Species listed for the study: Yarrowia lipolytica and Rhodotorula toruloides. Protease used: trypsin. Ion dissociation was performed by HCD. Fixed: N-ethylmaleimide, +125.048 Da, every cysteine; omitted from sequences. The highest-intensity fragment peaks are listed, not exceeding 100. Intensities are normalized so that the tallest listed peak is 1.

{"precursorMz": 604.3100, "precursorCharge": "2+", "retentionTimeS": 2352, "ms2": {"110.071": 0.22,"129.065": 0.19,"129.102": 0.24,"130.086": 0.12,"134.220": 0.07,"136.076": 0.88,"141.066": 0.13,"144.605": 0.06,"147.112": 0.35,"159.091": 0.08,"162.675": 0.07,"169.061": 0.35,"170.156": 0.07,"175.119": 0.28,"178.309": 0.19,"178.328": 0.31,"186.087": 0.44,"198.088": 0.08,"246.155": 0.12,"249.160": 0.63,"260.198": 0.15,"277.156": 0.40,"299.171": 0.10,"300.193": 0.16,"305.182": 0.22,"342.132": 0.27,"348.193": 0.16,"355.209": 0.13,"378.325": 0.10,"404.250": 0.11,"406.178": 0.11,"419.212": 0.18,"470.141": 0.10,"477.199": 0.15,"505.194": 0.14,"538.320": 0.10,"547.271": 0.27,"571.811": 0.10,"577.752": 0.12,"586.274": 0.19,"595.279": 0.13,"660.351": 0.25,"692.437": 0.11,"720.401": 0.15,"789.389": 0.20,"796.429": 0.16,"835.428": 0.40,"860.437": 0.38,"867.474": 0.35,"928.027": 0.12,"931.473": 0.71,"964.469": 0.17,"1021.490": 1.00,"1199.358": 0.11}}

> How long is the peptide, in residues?
It contains 10 residues.

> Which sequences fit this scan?
LYAAEIQPM[+15.9949]R
Conf.: 99%

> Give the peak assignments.
m/z 175.119: y_1+ +R
m/z 419.212: y_3+ +PM[+15.9949]
m/z 547.271: y_4+ +Q
m/z 660.351: y_5+ +I
m/z 789.389: y_6+ +E
m/z 860.437: y_7+ +A
m/z 931.473: y_8+ +A
m/z 277.156: b_2+ +LY
m/z 348.193: b_3+ +A
m/z 355.209: y_3-CH4SO+
m/z 867.474: y_8-CH4SO+
m/z 249.160: a_2+
m/z 136.076: immonium Y

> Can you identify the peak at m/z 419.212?
For m/z 419.212, the assignment is y_3+: the last 3 residues (PMR), charge 1+.

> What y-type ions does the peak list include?
y1, y3, y4, y5, y6, y7 and y8.

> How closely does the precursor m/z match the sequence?
Theory gives m/z 604.3106; the error is then -1.0 ppm.

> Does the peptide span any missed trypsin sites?
There are none.